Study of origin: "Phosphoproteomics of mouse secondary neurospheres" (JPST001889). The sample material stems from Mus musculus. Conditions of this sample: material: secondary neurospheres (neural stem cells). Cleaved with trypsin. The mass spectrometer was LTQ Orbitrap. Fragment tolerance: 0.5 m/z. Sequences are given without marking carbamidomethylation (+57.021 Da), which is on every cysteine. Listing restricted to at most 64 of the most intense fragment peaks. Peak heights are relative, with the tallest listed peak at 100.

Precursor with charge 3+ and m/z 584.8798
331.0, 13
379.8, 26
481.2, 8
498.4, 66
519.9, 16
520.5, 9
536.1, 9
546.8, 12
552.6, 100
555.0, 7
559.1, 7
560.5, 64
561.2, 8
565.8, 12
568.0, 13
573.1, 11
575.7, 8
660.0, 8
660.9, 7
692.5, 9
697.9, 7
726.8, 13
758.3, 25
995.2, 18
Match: YHGHS[+79.9663]MSDPGVS[+79.9663]YR
Confidence: 35%
Alternative assignments: YHGHSMS[+79.9663]DPGVS[+79.9663]YR - 25%; YHGHSMS[+79.9663]DPGVSY[+79.9663]R - 10%; YHGHS[+79.9663]MSDPGVSY[+79.9663]R - 10%
Localization is not certain.
Observed mass: 1751.618 Da
Ion assignments under the best match: 758.3 y6, 379.8 y6^2, 697.9 y11^2, 726.8 y12^2, 995.2 b8, 498.4 b8^2, 546.8 b9^2, 575.7 b11-98^2, 331.0 y5^2 or y6-98^2, 552.6 parent-98^3